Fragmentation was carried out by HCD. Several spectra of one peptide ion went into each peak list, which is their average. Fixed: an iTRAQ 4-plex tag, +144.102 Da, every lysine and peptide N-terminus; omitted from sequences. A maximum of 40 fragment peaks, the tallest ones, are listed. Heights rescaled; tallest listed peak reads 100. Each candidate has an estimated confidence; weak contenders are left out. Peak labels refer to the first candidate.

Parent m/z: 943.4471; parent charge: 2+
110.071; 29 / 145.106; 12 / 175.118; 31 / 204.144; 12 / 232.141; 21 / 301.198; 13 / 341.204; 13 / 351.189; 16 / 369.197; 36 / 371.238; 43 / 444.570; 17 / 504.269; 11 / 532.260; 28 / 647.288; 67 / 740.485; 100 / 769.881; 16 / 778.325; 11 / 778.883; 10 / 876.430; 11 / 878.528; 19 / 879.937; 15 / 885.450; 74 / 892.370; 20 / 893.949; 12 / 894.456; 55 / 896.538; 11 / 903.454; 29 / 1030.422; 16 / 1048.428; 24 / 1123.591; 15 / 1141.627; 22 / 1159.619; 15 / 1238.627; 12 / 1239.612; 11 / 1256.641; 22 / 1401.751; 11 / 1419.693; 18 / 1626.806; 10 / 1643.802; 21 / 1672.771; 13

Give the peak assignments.
y1 (175.118) | y3 (371.238) | y5 (740.485) | b1 (232.141) | b2 (369.197) | b3 (532.260) | b4 (647.288) | b5 (778.325) | b6 (892.370) | y7-H3PO4 (896.538) | y9-H3PO4 (1141.627) | y10-H3PO4 (1256.641) | y12-H3PO4 2+ (778.883) | b2-H2O (351.189) | b8-H3PO4 (1048.428) | a1 (204.144) | a2 (341.204) | a3 (504.269) | parent-H3PO4 2+ (894.456) | immonium H (110.071) | cleaved tag (145.106)

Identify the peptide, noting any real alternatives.
SHYDMNSS[+79.9663]PKPVR
How sure: 0.95

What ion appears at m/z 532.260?
That's b3 at m/z 532.260, in other words the first 3 residues (SHY), charge 1+.

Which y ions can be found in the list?
y1, y3 and y5.

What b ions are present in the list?
b1, b2, b3, b4, b5 and b6.